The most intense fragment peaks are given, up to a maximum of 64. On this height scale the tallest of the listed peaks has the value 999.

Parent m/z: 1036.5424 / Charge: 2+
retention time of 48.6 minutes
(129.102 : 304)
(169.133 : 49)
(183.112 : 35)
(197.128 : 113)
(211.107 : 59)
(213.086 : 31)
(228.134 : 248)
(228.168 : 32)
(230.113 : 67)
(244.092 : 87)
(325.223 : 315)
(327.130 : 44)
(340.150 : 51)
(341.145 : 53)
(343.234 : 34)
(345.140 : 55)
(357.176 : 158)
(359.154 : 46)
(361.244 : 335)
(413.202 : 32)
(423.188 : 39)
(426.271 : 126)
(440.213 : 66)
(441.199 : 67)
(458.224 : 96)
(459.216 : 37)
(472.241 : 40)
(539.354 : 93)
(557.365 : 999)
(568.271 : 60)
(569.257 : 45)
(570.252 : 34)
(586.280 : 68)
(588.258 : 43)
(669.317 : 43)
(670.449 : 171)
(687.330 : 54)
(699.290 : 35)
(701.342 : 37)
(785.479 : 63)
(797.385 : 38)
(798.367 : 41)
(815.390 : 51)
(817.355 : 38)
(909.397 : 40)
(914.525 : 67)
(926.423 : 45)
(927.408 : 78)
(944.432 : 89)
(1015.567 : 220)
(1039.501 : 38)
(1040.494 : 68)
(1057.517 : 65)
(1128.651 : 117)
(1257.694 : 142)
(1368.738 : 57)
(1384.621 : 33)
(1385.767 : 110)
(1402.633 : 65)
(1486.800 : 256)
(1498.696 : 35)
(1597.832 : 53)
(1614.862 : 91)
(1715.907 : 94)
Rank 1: LNETQTQEITEDIPVKTL
Certainty: 99%
Alternative assignments: none close
Precursor error: +0.9 ppm; Backbone bonds with an ion: 13 of 17; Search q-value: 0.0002; From protein: Isoleucine--tRNA ligase, cytoplasmic (IARS1, P41252); Protein positions: 1229-1246; Species: Homo sapiens; Precursor neutral mass: 2071.070 Da; Residues the ladder does not order: L1-N2, P14-V15, K16-L18
Identified fragments: 361.24 y3, 557.37 y5, 670.45 y6, 785.48 y7, 914.53 y8, 1015.57 y9, 1128.65 y10, 1257.69 y11, 1486.80 y13, 1614.86 y14, 1715.91 y15, 228.13 b2, 357.18 b3, 458.22 b4, 586.28 b5, 687.33 b6, 815.39 b7, 944.43 b8, 1057.52 b9, 1402.63 b12, 343.23 y3-18, 539.35 y5-18, 1368.74 y12-17, 1597.83 y14-17, 211.11 b2-17, 340.15 b3-17, 440.21 b4-18, 441.20 b4-17, 568.27 b5-18, 569.26 b5-17, 669.32 b6-18, 797.39 b7-18, 798.37 b7-17, 926.42 b8-18, 927.41 b8-17, 1039.50 b9-18, 1040.49 b9-17, 1384.62 b12-18, 1498.70 b13-17, 169.13 internal PV-28, 197.13 internal PV, 230.11 internal TQ, 244.09 internal NE, 325.22 internal PVK, 327.13 internal NET-18, 341.15 internal ETQ-18, 345.14 internal NET, 359.15 internal ETQ, 426.27 internal PVKT, 472.24 internal TQEI

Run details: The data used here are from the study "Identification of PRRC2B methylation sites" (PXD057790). The sample derives from Homo sapiens. Proteolysis: chymotrypsin. Fragmentation by HCD; spectra measured on Q Exactive.